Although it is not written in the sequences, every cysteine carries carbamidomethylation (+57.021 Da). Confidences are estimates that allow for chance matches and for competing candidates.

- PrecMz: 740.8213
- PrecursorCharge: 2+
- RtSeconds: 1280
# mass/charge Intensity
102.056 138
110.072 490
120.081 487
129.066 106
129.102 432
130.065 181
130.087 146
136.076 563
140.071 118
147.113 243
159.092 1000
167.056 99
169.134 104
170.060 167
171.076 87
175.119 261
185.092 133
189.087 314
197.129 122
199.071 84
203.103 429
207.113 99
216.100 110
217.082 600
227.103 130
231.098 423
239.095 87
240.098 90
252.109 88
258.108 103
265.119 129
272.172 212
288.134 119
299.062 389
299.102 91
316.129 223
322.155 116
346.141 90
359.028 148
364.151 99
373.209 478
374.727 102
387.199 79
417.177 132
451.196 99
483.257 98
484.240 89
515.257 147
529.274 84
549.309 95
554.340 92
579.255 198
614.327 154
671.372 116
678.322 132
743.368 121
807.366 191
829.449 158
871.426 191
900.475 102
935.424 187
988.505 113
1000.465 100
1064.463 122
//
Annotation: y1 at 175.119, y2 at 322.155, y3 at 451.196, y4 at 579.255, y5 at 678.322, y6 at 807.366, y7 at 935.424, y8 at 1064.463, b2 at 231.098, b3 at 417.177, y3-CH4SO at 387.199, y4-CH4SO at 515.257, y5-CH4SO at 614.327, y6-CH4SO at 743.368, y7-CH4SO at 871.426, y8-CH4SO at 1000.465, a2 at 203.103, imm. E at 102.056, imm. W at 159.092
Peptide call: TEWEQEVQEM[+15.9949]R
Certainty: almost certain, 99%
Competing matches: n/a
Molecular formula: C61H93N17O24S
Protein: Aminotransferase (aspC, B6EMI6)
Protein's organism: Aliivibrio salmonicida
Residues the ladder does not order: T1-E2

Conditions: The sample is from Aliivibrio salmonicida LFI1238. For digestion, trypsin was used. Fragment spectra were generated by HCD and measured on Q Exactive.